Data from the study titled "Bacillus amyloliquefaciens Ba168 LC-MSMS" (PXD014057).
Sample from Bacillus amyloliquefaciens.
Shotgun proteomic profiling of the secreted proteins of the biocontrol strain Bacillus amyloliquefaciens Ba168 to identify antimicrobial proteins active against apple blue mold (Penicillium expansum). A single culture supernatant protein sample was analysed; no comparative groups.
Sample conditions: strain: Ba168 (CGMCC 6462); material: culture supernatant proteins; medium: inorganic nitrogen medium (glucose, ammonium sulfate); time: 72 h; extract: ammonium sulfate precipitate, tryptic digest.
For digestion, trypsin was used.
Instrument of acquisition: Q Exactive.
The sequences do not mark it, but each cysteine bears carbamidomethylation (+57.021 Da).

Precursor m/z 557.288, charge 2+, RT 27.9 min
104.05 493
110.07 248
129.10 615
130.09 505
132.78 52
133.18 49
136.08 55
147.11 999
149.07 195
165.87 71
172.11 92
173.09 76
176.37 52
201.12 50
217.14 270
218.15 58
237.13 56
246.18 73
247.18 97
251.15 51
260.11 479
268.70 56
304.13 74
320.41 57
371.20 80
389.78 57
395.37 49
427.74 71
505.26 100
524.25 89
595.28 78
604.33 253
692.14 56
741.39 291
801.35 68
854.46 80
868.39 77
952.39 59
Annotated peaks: y1 = 147.11 | y2 = 218.15 | y5 = 505.26 | y6 = 604.33 | y7 = 741.39 | y7^2 = 371.20 | y8 = 854.46 | y8^2 = 427.74 | b2 = 260.11 | y1-H2O = 129.10 | y1-NH3 = 130.09 | y2-NH3 = 201.12 | int(HV) = 237.13 | int(IH) = 251.15 | imm M = 104.05 | imm H = 110.07
Ranking:
1. MQIHVTDAAK, confident
Modified residues: none; Elemental formula: C47H80N14O15S; Calculated monoisotopic mass: 1112.5648 Da; Matched intensity: 71%; Backbone bonds with an ion: 6 of 9; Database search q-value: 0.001